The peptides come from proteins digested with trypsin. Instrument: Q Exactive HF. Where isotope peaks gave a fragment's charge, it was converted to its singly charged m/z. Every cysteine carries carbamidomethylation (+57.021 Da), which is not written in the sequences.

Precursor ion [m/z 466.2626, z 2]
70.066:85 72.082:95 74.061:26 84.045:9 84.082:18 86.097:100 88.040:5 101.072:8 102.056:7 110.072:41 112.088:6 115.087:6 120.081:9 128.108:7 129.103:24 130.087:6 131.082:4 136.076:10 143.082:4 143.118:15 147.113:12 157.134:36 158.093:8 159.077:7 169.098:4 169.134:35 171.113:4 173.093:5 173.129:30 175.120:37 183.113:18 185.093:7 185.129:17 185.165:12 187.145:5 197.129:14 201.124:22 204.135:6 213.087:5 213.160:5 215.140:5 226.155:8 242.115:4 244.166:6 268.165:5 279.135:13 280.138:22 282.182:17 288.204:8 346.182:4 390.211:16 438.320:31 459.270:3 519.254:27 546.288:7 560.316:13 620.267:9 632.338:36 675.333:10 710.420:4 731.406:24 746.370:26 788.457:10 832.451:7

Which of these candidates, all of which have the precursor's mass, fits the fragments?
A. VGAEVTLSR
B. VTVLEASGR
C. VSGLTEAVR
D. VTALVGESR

Answer: B (VTVLEASGR). The b and y ions that match come to 2 for A, 7 for B, 2 for C and 4 for D.

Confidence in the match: very strong, 99%
Explained peaks: imm V = 72.082, imm T = 74.061, imm E-H2O = 84.045, imm L/I = 86.097, imm E = 102.056, imm R-NH3 = 112.088, internal AS-CO = 131.082, y1-NH3 = 158.093, internal AS = 159.077, a2 = 173.129, y1 = 175.120, b2-H2O = 183.113, internal VL-CO = 185.165, b2 = 201.124, internal VL = 213.160, b3-H2O = 282.182, y4 = 390.211, y5 = 519.254, y6 = 632.338, y7 = 731.406, y8 = 832.451